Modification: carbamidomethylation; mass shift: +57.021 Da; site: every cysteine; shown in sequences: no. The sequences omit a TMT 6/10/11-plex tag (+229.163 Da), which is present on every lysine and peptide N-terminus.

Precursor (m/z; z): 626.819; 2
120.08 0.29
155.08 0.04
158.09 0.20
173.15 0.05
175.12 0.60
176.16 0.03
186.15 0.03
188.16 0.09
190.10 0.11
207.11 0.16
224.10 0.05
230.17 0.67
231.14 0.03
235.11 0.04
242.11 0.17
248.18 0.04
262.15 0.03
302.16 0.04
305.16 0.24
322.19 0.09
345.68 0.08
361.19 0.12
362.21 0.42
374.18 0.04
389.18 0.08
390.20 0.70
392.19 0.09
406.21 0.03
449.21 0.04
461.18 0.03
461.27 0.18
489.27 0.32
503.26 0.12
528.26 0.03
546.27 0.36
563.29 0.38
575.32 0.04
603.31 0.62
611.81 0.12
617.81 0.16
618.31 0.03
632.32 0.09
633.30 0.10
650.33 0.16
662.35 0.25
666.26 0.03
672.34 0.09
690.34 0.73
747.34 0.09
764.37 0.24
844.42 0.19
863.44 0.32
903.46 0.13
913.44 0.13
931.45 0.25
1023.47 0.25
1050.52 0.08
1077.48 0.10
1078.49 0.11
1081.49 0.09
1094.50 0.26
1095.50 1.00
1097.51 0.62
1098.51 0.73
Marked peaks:
175.12	y1 +R
322.19	y2 +F
563.29	y5 +PGS
650.33	y6 +S
764.37	y7 +N
863.44	y8 +V
390.20	b1 +C
489.27	b2 +V
603.31	b3 +N
690.34	b4 +S
844.42	b6 +PG
931.45	b7 +S
158.09	y1-NH3
305.16	y2-NH3
392.19	y3-NH3
449.21	y4-NH3
546.27	y5-NH3
632.32	y6-H2O
633.30	y6-NH3
747.34	y7-NH3
672.34	b4-H2O
913.44	b7-H2O
362.21	a1
461.27	a2
575.32	a3
662.35	a4
903.46	a7
617.81	precursor-H2O++
618.31	precursor-NH3++
155.08	internal PG
207.11	internal SF-CO
224.10	internal SPG-H2O
235.11	internal SF
242.11	internal SPG
389.18	internal PGSF
120.08	imm(F)
230.17	whole tag
Candidate sequences: {"CVNSPGSFR": "99%"}
Modifications: only the fixed ones | Formula: C50[13C]4H86N15[15N]O16S | Matched intensity: 67% | Protein: Fibulin-1 (FBLN1, P23142) | Taxon: Homo sapiens | Observed mass: 1251.623 Da

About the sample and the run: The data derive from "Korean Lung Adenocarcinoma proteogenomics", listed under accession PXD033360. Source species: Homo sapiens. Experimental condition: material: lung tissue; clinical group: never-smoker lung adenocarcinoma without EGFR or ALK alteration; extract: tryptic peptides, high-pH reversed-phase fraction, global proteome; fraction: 14. The digestion used trypsin. Spectra were acquired by HCD fragmentation; the instrument was Q Exactive.